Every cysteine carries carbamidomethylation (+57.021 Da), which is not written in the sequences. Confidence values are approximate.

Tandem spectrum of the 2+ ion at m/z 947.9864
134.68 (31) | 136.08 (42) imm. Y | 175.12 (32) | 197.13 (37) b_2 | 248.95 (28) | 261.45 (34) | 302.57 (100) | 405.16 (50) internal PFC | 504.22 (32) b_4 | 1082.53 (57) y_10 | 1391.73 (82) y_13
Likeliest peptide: VPFCPIVGSEIYSAEVK (toss-up, 60%)
Neutral mass: 1893.958 Da

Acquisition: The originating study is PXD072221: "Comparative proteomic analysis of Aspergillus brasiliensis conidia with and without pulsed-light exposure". The sample was taken from Aspergillus brasiliensis CBS 101740. The sample: strain: CBS 101740; material: conidia; treatment: pulsed light; dose: 1.24 J/cm2. The protease used was trypsin. Acquisition instrument: Q Exactive HF.